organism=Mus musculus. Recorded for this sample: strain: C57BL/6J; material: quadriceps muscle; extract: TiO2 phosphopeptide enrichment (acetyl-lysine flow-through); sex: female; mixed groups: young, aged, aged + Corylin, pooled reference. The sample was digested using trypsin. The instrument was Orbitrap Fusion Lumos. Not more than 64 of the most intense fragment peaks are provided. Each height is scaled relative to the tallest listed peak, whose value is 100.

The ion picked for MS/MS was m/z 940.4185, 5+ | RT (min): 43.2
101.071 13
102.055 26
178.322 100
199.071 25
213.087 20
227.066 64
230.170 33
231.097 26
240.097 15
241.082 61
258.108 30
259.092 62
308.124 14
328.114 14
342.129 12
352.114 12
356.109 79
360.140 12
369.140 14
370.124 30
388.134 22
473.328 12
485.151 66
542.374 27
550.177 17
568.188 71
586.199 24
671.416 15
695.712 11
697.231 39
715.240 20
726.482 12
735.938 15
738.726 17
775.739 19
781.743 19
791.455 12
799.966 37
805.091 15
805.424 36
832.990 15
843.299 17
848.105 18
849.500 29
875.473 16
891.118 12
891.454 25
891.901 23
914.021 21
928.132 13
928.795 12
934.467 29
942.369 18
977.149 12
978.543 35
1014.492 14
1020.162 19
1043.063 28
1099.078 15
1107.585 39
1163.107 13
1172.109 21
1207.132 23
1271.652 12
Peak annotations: 101.071 -> Q immonium; 102.055 -> E immonium; 230.170 -> cleaved tag; 342.129 -> internal EET-18; 360.140 -> internal EET; 370.124 -> internal EEE-18; 388.134 -> internal EEE; 473.328 -> y2; 542.374 -> y5(2+); 671.416 -> y7(2+); 695.712 -> y13(3+); 726.482 -> y4; 735.938 -> y8(2+); 738.726 -> y14(3+); 791.455 -> y9-17(2+); 799.966 -> y9(2+); 805.091 -> y16(3+); 805.424 -> y16(3+) M+1; 848.105 -> y17(3+); 849.500 -> y10(2+); 891.118 -> y18(3+); 891.454 -> y18(3+) M+1; 914.021 -> y11(2+); 977.149 -> y20(3+); 978.543 -> y12(2+); 1020.162 -> y21(3+); 1043.063 -> y13(2+); 1099.078 -> y14-17(2+); 1107.585 -> y14(2+); 1163.107 -> y15-17(2+); 1207.132 -> y16(2+); 1271.652 -> y17(2+)
Sequence: [Acetyl]-MSDEETEQVEEQYEEEEEAQEEEEVQEEEK[TMT6plex]PRPK[TMT6plex]
Chance of being right: 90%
Also possible: none in contention
Modified residues: acetylation on the N-terminus, a TMT 6/10/11-plex tag on K30 and a TMT 6/10/11-plex tag on K34; Calculated mass: 4697.0864 Da; Error: -6.4 ppm; Bonds covered: 16 of 33; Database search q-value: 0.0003; Protein: Isoform B2e17 of Troponin T, fast skeletal muscle (Tnnt3, Q9QZ47-8); Position in protein: 1-34; Organism: Mus musculus; Precursor neutral mass: 4697.056 Da; Residues whose order the peaks leave open: M1-Y13, A19-Q20, P31-R32, P33-K34